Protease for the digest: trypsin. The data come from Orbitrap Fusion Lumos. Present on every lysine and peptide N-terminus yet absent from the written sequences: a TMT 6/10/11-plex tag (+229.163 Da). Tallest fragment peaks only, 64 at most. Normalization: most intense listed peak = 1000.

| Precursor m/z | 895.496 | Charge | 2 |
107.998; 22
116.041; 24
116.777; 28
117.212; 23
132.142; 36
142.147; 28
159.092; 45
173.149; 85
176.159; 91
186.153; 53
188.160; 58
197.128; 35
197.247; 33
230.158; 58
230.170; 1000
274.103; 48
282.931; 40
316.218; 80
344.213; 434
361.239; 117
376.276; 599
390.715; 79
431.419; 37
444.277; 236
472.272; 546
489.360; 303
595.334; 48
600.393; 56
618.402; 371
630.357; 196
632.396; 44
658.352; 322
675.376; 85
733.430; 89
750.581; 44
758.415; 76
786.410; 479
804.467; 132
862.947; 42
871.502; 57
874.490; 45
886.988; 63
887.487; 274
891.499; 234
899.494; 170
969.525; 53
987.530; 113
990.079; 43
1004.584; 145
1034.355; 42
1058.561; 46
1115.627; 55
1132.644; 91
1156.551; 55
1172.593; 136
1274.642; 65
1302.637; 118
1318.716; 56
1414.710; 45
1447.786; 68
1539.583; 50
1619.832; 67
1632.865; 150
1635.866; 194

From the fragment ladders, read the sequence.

Converting the precursor at m/z 895.496 (2+) to neutral mass gives 1788.977 Da.

y series, C-terminal residue first, counted from water plus a proton (19.018):
y1 376.276: +357.258 = K(+229.16)
y2 489.360: +113.084 = L/I
y3 618.402: +129.042 = E
y4 733.430: +115.028 = D
y5 804.467: +71.037 = A
y6 891.499: +87.032 = S
y7 1004.584: +113.085 = L/I
y8 1132.644: +128.060 = Q
y9 1318.716: +186.072 = W
The last y ion falls 471.27 short of MH+, which corresponds to a gap (could be N + Q, after taking off the terminal +229.16, in either order)

b series, N-terminal end first, starting from the mass of a proton (1.007):
b1 344.213: +343.206 = N with the terminal +229.16
b2 472.272: +128.059 = Q
b3 658.352: +186.080 = W
b4 786.410: +128.058 = Q
b5 899.494: +113.084 = L/I
b 1172.593: +273.099 = a gap (could be S + W, in either order)
b 1414.710: +242.117 = a gap (could be E + L/I, or N + Q, in either order)
Difference between MH+ less water and the last b ion: 357.26 = K(+229.16)

The peptide in the match is NQWQLSADELK, at 1788.978 Da by calculation. The steps do not tell L from I, so the letters chosen there are not shown by the ladders.

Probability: 99%
What each peak is:
m/z 159.09: immonium W
m/z 230.17: whole tag
m/z 274.10: SAD internal
m/z 316.22: a1
m/z 344.21: b1
m/z 376.28: y1
m/z 444.28: a2
m/z 472.27: b2
m/z 489.36: y2
m/z 600.39: y3-18
m/z 618.40: y3
m/z 630.36: a3
m/z 658.35: b3
m/z 733.43: y4
m/z 758.42: a4
m/z 786.41: b4
m/z 804.47: y5
m/z 871.50: a5
m/z 886.99: precursor-17(2+)
m/z 891.50: y6
m/z 899.49: b5
m/z 1004.58: y7
m/z 1132.64: y8
m/z 1172.59: b8
m/z 1318.72: y9
m/z 1414.71: b10